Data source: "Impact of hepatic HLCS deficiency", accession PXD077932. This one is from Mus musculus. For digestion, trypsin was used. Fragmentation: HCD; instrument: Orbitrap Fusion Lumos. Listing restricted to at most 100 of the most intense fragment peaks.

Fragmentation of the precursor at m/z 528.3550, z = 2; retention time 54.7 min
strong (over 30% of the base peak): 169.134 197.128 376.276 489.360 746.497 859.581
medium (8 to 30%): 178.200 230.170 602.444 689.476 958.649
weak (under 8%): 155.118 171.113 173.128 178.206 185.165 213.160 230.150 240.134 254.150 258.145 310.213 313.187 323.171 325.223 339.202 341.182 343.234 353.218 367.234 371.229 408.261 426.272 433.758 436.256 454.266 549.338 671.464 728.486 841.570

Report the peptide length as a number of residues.
8 amino acid residues.

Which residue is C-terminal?
Lysine, i.e. K.

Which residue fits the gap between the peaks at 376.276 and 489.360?
A residue mass of 113.084, that of leucine or isoleucine (L/I), matches the observed gap of 113.084.

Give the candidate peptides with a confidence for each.
1. VPGLVTLK[TMT6plex] (0.95)

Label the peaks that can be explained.
169.134 -> a2; 171.113 -> internal GL; 185.165 -> internal LV-CO; 197.128 -> b2; 213.160 -> internal LV; 230.170 -> cleaved tag; 254.150 -> b3; 367.234 -> b4; 371.229 -> internal GLVT; 376.276 -> y1; 489.360 -> y2; 549.338 -> b6-H2O; 671.464 -> y4-H2O; 689.476 -> y4; 841.570 -> y6-H2O; 859.581 -> y6

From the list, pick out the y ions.
y1, y2, y4 and y6.

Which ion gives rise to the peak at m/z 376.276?
Peak at m/z 376.276, assigned y1: the last residue (K), charge 1+.